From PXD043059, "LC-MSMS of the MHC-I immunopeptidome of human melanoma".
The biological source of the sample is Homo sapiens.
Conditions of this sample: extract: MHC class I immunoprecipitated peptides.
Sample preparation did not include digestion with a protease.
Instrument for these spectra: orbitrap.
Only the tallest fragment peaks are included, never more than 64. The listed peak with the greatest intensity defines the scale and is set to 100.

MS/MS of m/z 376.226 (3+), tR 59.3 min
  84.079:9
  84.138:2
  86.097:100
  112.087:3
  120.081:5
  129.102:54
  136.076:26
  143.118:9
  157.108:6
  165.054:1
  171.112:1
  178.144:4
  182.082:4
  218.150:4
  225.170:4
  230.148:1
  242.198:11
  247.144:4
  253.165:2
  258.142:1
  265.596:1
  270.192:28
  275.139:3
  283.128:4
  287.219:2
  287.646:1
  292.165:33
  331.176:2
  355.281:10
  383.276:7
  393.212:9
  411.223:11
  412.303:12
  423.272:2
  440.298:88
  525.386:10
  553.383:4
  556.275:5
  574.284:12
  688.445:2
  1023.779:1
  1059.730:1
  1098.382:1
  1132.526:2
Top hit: RLIGIYKTY (0.99)
Modified residues: none
Elemental formula: C54H87N13O13
Calculated monoisotopic mass: 1125.6546 Da
Intensity explained: 78%
From protein: Structural maintenance of chromosomes protein 4 (SMC4, Q9NTJ3)
Residues: 1261-1269
Protein's organism: Homo sapiens
Observed mass: 1125.656 Da
Order not fixed by the main ion series: R1-L2
Marked peaks:
182.082 → y1
283.128 → y2
411.223 → y3
574.284 → y4
287.646 → y4^2
270.192 → b2
383.276 → b3
440.298 → b4
553.383 → b5
393.212 → y3-18
556.275 → y4-18
253.165 → b2-17
423.272 → b4-17
242.198 → a2
355.281 → a3
412.303 → a4
525.386 → a5
143.118 → int. IG-28
171.112 → int. IG
230.148 → int. KT
292.165 → int. YK
86.097 → Imm-L/I
112.087 → Imm-R-17
136.076 → Imm-Y